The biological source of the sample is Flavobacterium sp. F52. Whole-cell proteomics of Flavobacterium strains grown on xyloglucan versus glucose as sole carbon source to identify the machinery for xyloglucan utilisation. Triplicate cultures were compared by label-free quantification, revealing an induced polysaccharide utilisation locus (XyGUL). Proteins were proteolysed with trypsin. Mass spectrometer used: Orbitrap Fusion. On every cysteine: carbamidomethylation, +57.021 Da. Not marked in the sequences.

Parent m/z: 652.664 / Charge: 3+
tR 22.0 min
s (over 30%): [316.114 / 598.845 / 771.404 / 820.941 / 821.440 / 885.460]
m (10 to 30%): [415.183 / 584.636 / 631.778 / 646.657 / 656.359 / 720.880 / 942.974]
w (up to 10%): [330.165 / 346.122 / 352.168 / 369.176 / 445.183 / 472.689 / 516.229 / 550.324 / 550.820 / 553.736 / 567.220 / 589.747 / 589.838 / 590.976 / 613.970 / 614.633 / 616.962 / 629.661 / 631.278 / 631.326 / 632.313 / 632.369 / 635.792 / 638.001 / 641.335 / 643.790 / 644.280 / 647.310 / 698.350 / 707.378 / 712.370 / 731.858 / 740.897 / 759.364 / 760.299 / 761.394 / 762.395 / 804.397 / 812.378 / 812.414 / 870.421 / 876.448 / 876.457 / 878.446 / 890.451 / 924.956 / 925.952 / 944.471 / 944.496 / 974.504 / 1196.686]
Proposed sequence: AN(+0.98)EVTEDPPKIEELKDK
Chance of being right: 99%
Mods: deamidation on N2; Elemental formula: C84H138N20O33; Monoisotopic mass: 1954.9735 Da; Intensity explained: 67%; Cleavages seen: 9 of 16; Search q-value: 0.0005; Observed mass: 1954.970 Da; Stretches of unproven order: P9-I11, E12-K17
Annotation: 761.394 (y6), 550.324 (y9^2+), 1196.686 (y10), 598.845 (y10^2+), 656.359 (y11^2+), 720.880 (y12^2+), 771.404 (y13^2+), 820.941 (y14^2+), 885.460 (y15^2+), 942.974 (y16^2+), 316.114 (b3), 415.183 (b4), 516.229 (b5), 760.299 (b7), 589.838 (y10-H2O^2+), 712.370 (y12-NH3^2+), 762.395 (y13-H2O^2+), 876.457 (y15-H2O^2+), 646.657 (precursor-H2O^3+), 330.165 (internal EVT), 346.122 (internal TED), 821.440 (y14^2+ iso1)